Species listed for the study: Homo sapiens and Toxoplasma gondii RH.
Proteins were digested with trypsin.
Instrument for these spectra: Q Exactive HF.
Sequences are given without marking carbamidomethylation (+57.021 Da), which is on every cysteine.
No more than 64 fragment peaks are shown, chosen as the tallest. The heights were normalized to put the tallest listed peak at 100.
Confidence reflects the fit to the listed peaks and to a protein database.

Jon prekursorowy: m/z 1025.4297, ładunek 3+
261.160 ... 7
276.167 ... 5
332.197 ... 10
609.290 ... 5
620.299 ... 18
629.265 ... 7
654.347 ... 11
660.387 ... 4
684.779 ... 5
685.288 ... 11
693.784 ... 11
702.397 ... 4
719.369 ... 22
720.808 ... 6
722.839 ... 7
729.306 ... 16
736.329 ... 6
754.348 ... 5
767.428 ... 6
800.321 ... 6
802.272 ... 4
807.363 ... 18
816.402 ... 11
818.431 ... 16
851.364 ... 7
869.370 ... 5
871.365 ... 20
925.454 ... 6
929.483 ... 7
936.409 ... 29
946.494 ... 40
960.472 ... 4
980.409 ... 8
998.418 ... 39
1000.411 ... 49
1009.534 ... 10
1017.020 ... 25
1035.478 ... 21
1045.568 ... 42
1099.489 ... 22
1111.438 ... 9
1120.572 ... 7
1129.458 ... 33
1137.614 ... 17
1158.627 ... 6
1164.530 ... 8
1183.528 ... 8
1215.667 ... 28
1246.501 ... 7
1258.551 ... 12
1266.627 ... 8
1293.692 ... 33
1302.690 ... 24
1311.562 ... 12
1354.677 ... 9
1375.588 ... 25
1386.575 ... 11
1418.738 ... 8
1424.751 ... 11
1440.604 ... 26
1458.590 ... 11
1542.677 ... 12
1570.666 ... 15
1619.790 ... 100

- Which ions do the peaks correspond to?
  - 685.288: y5
- 800.321: y6
- 871.365: y7
- 1000.411: y8
- 1099.489: y9
- 1246.501: y10
- 754.348: b8
- 998.418: b10
- 1129.458: b11
- 629.265: b12++
- 1386.575: b13
- 693.784: b13++
- 729.306: b14++
- 1570.666: b15
- 807.363: y7-CH4SO
- 936.409: y8-CH4SO
- 1035.478: y9-CH4SO
- 1440.604: y12-CH4SO
- 736.329: b8-H2O
- 980.409: b10-H2O
- 1111.438: b11-H2O
- 684.779: b13-H2O++
- 1542.677: a15

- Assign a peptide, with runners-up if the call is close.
  EGGRPAADEDMQEALEEM[Oxidation]VEADEM[Oxidation]YAR
Reliability: secure, 98%